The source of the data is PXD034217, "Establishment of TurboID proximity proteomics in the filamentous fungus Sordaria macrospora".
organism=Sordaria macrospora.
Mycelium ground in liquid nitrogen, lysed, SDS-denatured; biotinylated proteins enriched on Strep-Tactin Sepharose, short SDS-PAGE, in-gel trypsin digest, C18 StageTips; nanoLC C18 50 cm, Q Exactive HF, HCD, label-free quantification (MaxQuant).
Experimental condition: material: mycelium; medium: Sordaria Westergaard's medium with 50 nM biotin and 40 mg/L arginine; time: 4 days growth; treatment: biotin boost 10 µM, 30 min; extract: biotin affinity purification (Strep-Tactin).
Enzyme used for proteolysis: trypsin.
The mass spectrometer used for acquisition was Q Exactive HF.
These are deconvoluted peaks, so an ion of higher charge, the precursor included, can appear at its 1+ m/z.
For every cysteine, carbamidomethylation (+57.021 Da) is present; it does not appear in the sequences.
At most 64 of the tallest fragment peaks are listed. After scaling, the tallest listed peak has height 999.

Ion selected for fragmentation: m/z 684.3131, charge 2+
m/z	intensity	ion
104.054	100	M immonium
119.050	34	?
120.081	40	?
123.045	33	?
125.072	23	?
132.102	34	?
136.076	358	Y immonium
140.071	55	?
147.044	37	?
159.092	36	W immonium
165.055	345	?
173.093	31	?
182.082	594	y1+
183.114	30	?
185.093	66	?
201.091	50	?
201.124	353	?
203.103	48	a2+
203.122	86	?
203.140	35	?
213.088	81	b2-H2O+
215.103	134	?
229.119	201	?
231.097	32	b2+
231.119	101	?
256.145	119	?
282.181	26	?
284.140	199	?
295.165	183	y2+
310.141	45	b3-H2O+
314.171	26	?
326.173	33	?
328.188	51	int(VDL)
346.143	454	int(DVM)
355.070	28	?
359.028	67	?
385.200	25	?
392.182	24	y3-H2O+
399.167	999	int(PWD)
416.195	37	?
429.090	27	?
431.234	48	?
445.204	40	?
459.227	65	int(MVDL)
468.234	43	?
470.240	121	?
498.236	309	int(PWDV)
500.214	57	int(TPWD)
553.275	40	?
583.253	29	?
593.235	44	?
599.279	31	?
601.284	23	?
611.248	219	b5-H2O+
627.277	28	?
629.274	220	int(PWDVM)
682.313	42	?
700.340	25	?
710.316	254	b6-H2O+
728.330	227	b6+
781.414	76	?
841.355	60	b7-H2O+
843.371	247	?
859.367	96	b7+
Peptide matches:
* ETPWDVMVDLY 99%
Modifications: none
Chemical formula: C63H90N12O20S
Matched intensity: 59%
Taxon: Sordaria macrospora
Neutral mass: 1366.612 Da
Termini: one end was not made by the enzyme
Residues the ladder does not order: E1-T2, P3-V6, V8-D9